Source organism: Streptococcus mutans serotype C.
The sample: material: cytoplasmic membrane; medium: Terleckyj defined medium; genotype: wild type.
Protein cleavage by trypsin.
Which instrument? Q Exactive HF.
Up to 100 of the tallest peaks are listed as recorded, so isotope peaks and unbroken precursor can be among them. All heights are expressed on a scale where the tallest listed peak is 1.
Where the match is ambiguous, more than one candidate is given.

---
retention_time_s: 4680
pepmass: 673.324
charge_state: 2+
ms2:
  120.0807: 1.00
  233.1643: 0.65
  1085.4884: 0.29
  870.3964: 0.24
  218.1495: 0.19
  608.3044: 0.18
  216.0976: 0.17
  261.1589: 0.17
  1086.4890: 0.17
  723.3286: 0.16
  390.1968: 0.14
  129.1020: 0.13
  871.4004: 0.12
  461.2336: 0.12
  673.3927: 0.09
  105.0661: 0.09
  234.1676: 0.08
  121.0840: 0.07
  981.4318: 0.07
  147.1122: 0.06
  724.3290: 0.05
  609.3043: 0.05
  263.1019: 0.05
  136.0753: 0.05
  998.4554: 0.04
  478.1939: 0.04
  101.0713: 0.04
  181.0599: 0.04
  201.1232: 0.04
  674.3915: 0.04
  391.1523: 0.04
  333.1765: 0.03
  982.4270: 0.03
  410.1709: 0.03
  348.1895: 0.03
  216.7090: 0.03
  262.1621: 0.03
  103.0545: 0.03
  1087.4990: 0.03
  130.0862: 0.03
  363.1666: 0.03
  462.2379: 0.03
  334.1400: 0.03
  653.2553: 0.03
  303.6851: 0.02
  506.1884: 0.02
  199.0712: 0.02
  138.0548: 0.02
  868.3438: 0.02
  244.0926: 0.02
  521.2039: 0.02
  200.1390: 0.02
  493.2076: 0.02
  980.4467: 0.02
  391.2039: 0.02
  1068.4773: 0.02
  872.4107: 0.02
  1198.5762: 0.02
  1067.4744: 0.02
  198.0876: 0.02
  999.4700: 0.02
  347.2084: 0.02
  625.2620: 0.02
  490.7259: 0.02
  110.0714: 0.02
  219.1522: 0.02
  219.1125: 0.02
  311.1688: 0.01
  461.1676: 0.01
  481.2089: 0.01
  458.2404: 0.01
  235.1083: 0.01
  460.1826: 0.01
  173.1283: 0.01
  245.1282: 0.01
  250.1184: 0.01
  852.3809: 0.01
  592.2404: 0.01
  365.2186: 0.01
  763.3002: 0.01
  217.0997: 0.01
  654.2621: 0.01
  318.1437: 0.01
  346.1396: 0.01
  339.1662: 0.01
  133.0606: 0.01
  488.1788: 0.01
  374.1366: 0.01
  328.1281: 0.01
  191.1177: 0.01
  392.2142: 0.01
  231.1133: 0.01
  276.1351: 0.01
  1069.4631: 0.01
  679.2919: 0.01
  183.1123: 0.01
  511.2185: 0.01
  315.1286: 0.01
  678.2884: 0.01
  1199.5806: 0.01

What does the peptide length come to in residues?
Peptide length = 12 residues.

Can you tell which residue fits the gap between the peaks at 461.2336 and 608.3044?
Gap of 147.0708 observed, consistent with residue mass 147.0684 for phenylalanine (F).

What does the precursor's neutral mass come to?
Subtract 1.00728 from the m/z and multiply the result by 2: 1344.633 Da.

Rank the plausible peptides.
FLSQFDFAGDAK
Estimated probability: 0.99

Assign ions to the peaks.
101.0713,Imm-Q
120.0807,Imm-F
121.0840,Imm-F M+1
129.1020,y1-H2O
130.0862,y1-NH3
147.1122,y1
191.1177,internal-FA-CO
198.0876,internal-SQ-H2O
200.1390,y2-H2O
201.1232,y2-NH3
216.0976,internal-SQ
217.0997,internal-SQ M+1
218.1495,y2
219.1125,internal-FA
219.1522,y2 M+1
233.1643,a2
234.1676,a2 M+1
235.1083,internal-FD-CO
244.0926,internal-AGD
261.1589,b2
262.1621,b2 M+1
263.1019,internal-FD
276.1351,internal-QF
315.1286,internal-AGDA
333.1765,y3
334.1400,internal-DFA
348.1895,b3
363.1666,internal-SQF
390.1968,y4
391.2039,y4 M+1
410.1709,internal-FDF
458.2404,b4-H2O
461.2336,y5
462.2379,y5 M+1
478.1939,internal-SQFD
481.2089,internal-FDFA
490.7259,y9-H2O 2+
608.3044,y6
609.3043,y6 M+1
723.3286,y7
724.3290,y7 M+1
852.3809,y8-H2O
870.3964,y8
871.4004,y8 M+1
872.4107,y8 M+2
980.4467,y9-H2O
981.4318,y9-NH3
982.4270,y9-NH3 M+1
998.4554,y9
1067.4744,y10-H2O
1068.4773,y10-H2O M+1
1085.4884,y10
1086.4890,y10 M+1
1087.4990,y10 M+2
1198.5762,y11
1199.5806,y11 M+1

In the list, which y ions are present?
y1, y2, y3, y4, y5, y6, y7, y8, y9, y10 and y11.

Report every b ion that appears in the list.
b2 and b3.

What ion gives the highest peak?
Peak m/z 120.0807 -> Imm-F: the immonium ion of phenylalanine.

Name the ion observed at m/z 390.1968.
That's y4 at m/z 390.1968, in other words the last 4 residues (GDAK), charge 1+.